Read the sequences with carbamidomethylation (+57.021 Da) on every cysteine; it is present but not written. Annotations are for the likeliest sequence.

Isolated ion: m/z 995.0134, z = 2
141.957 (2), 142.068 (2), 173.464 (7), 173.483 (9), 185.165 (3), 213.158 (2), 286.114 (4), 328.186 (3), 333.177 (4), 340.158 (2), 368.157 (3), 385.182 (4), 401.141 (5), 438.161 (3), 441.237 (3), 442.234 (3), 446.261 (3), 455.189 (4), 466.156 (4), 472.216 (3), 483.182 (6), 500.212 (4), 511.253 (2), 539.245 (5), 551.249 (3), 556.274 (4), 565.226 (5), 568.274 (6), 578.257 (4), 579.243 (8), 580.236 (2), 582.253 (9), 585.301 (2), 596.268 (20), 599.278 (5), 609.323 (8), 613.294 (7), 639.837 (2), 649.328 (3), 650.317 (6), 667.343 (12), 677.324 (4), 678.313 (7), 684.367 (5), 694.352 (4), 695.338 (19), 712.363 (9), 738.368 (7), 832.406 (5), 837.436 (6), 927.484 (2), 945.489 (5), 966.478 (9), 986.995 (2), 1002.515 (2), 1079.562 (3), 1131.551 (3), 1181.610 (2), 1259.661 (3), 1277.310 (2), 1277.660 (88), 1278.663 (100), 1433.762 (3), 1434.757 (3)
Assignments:
y3: 333.177
y4: 446.261
y5: 609.323
y6: 738.368
y7: 837.436
y8: 966.478
y9: 1079.562
y11: 1277.660
y13: 1433.762
y17(2+): 945.489
b2: 213.158
b3: 328.186
b4: 442.234
b5: 556.274
b6: 613.294
b7: 712.363
y11-H2O: 1259.661
b5-NH3: 539.245
b6-NH3: 596.268
b7-H2O: 694.352
b7-NH3: 695.338
a2: 185.165
a6: 585.301
a7: 684.367
internal-NNG: 286.114
internal-NNGV: 385.182
internal-DNNG: 401.141
internal-PTIE: 441.237
y11 M+1: 1278.663
y13 M+1: 1434.757
Rank 1: VLDNNGVPTIEVEYLGEK, probability 0.99
PTMs: none
Chemical formula: C88H141N21O31
Explained intensity: 70%
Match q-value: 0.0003

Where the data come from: Species sampled: Schizosaccharomyces japonicus. Conditions of this sample: material: vegetative cells; genotype: Pab2-TurboID fusion; treatment: bait: Pab2-TurboID proximity labeling; extract: streptavidin enrichment of biotinylated proteins. The protease used was trypsin. The mass spectrometer used was Orbitrap Fusion, with HCD as the fragmentation method.